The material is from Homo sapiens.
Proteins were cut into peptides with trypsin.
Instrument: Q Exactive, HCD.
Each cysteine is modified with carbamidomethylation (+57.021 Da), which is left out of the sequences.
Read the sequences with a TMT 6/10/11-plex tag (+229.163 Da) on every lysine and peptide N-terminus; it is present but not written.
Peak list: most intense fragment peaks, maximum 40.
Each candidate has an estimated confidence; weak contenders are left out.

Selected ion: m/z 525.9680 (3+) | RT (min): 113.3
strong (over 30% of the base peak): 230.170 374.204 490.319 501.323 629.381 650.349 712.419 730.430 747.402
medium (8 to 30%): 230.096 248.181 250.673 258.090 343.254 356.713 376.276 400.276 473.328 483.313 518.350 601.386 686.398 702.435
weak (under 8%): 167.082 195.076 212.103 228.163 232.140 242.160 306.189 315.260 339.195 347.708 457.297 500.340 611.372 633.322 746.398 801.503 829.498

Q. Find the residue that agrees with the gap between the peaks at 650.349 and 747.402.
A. It works out to 97.053, which fits proline (P) (residue mass 97.053).

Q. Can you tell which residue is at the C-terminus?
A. K = lysine.

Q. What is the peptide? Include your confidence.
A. LGTQTVPCNK
Probability correct: 0.99

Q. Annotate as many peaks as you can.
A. 230.096 is int. PC-28, 230.170 is whole tag, 258.090 is int. PC, 315.260 is a1, 343.254 is b1, 374.204 is y4^2+, 376.276 is y1, 400.276 is b2, 473.328 is a3, 483.313 is b3-18, 490.319 is y2, 501.323 is b3, 601.386 is a4, 611.372 is b4-18, 629.381 is b4, 633.322 is y3-17, 650.349 is y3, 702.435 is a5, 712.419 is b5-18, 730.430 is b5, 747.402 is y4, 801.503 is a6, 829.498 is b6

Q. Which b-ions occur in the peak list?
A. b1, b2, b3, b4, b5 and b6.

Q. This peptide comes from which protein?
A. ADP-ribosyl cyclase/cyclic ADP-ribose hydrolase 1 (CD38, P28907), residues 112 to 121.